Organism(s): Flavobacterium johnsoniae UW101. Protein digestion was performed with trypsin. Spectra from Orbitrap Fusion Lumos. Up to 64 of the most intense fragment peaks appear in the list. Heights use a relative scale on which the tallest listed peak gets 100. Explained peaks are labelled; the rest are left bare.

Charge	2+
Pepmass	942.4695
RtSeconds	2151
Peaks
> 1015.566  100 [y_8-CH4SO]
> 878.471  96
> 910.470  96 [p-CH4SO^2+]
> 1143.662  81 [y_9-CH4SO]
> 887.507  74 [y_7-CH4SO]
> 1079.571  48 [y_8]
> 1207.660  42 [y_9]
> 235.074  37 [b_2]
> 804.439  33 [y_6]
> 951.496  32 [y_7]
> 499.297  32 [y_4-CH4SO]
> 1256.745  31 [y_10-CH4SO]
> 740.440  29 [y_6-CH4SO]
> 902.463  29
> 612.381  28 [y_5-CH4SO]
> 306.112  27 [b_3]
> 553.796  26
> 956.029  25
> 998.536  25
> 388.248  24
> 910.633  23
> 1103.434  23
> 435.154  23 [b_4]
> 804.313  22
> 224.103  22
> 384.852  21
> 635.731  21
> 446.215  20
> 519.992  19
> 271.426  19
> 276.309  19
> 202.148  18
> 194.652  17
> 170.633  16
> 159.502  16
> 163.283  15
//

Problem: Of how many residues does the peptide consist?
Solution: Number of residues: 15.

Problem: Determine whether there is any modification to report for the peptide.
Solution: Yes (oxidation on M1 and oxidation on M14).

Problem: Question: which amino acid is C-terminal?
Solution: Arginine, written R.

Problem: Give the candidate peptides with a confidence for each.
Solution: M[+15.9949]SAEELKQFQILQM[+15.9949]R, 0.99

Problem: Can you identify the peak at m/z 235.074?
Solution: Ion b_2 is the peak at m/z 235.074: the first 2 residues (MS), charge 1+.

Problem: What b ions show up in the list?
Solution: b2, b3 and b4.

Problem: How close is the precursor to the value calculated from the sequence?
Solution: Referenced to the computed m/z of 942.4713, the error is -1.9 ppm.